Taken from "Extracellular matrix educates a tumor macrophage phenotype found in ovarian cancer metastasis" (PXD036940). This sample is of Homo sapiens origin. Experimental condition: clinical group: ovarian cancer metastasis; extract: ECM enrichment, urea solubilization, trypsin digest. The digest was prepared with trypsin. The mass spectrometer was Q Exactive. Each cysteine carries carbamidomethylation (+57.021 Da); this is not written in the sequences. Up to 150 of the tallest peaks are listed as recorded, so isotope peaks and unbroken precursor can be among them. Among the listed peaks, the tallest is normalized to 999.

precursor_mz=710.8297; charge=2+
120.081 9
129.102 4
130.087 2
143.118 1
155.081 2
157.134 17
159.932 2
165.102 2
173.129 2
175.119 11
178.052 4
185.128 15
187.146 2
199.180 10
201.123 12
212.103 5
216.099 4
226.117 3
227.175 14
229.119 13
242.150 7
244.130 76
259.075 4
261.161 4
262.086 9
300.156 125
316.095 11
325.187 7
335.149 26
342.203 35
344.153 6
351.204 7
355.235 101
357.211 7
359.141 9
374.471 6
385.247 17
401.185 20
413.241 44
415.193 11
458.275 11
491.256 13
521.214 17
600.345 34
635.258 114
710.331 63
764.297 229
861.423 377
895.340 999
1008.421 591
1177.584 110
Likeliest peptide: ALDLLMENGECR - 0.99
Chemical formula: C57H97N17O21S2
Theoretical neutral mass: 1419.6486 Da
Share of listed intensity explained: 71%
Bonds covered: 9 of 11
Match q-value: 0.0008
Source protein: Succinate dehydrogenase [ubiquinone] flavoprotein subunit, mitochondrial (SDHA, P31040)
Location: 221-232
Neutral mass: 1419.645 Da
Peptide ends: one end was not made by the enzyme
Stretches of unproven order: A1-L2, G9-E10
Marked peaks: 157.134 a2 | 175.119 y1 | 185.128 b2 | 199.180 LL-CO internal | 201.123 LD-CO internal | 227.175 LL internal | 229.119 LD internal | 300.156 b3 | 335.149 y2 | 342.203 LDL internal | 385.247 a4 | 413.241 b4 | 521.214 y4 | 635.258 y5 | 764.297 y6 | 895.340 y7 | 1008.421 y8